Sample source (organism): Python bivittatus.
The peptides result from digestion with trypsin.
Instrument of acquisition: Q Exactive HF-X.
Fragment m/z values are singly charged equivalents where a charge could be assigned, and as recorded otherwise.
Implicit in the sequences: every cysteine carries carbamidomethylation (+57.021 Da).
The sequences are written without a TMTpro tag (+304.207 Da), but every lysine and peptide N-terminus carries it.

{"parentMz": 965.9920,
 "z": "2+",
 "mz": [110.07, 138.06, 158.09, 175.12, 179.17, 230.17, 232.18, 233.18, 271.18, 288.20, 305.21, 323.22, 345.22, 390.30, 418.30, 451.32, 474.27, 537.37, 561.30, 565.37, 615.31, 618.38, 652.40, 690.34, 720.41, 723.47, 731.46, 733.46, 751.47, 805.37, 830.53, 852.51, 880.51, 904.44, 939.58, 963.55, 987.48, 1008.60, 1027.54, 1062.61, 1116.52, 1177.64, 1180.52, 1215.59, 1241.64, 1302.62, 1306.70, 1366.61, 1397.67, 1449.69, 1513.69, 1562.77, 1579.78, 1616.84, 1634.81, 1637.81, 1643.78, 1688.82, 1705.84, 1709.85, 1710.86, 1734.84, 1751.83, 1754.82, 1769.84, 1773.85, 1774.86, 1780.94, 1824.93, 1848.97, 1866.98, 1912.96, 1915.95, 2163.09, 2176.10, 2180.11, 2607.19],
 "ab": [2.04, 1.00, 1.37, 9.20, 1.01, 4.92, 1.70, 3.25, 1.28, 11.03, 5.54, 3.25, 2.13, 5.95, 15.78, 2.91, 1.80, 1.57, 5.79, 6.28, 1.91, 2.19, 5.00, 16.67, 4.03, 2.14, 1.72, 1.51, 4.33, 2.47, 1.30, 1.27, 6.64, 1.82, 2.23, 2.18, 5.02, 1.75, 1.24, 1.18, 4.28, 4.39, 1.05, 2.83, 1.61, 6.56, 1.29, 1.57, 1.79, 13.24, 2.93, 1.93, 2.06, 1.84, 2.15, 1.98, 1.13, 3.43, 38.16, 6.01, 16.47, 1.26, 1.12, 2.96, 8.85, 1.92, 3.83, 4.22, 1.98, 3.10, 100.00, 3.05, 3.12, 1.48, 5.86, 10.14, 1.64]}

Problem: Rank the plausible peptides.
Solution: LFSVEM[+15.9949]VDESGEIR
How sure: secure
Lower-ranked matches: nothing close

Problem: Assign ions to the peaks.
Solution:
158.09: y1-17
175.12: y1
271.18: y2-17
288.20: y2
305.21: whole tag
390.30: a1
418.30: b1
474.27: y4
537.37: a2
561.30: y5
565.37: b2
652.40: b3
690.34: y6
723.47: a4
733.46: b4-18
751.47: b4
805.37: y7
852.51: a5
880.51: b5
904.44: y8
963.55: b6-64
987.48: y9-64
1027.54: b6
1062.61: b7-64
1116.52: y10-64
1177.64: b8-64
1180.52: y10
1215.59: y11-64
1241.64: b8
1302.62: y12-64
1366.61: y12
1449.69: y13-64
1513.69: y13
1579.78: b12-64
1643.78: b12